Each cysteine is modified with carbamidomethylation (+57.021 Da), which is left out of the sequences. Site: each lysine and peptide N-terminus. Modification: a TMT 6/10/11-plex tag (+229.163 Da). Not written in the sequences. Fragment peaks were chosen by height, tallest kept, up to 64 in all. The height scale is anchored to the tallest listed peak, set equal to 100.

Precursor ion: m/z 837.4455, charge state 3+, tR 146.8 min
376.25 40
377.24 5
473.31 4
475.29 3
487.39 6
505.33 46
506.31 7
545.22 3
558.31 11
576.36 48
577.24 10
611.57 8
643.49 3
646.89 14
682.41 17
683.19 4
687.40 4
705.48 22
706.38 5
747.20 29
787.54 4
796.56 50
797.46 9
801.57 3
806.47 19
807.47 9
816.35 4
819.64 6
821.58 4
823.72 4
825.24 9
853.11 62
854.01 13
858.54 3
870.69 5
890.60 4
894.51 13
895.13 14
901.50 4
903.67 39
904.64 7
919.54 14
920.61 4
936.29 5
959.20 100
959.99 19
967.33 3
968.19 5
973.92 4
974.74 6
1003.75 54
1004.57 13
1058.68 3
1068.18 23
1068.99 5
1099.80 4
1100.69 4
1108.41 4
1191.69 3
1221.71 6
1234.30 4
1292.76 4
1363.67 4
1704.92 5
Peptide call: TLCNFAGDLAAEVITEAEK - 99%
Precursor error: +0.3 ppm; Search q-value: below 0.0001; Source protein: A-kinase anchor protein 11 (AKAP11, Q9UKA4); Position in protein: 1255-1273
Peak assignments: 959.20 = b16-H2O²⁺; 853.11 = b14²⁺; 1003.75 = b17²⁺; 796.56 = b13²⁺; 576.36 = y3; 505.33 = y2; 376.25 = y1; 903.67 = b15²⁺; 747.20 = b12²⁺; 1068.18 = b18²⁺; 705.48 = y4; 806.47 = y5; 682.41 = b11²⁺; 646.89 = b10²⁺; 919.54 = y6; 894.51 = b15-H2O²⁺; 558.31 = y3-H2O; 577.24 = y3 13C; 807.47 = y5 13C; 611.57 = b9²⁺; 506.31 = y2 13C; 487.39 = y2-H2O; 1221.71 = b9; 968.19 = b16²⁺; 706.38 = y4 13C; 1704.92 = b14; 377.24 = y1 13C; 1363.67 = b11; 787.54 = b13-H2O²⁺; 1108.41 = b8; 1292.76 = b10; 901.50 = y6-H2O; 687.40 = y4-H2O; 920.61 = y6 13C; 823.72 = y14²⁺

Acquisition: Organism(s): Homo sapiens. The proteins underwent trypsin digestion. Instrument and fragmentation method: Orbitrap Fusion, CID. Expect fragment mass errors of up to 0.5 m/z.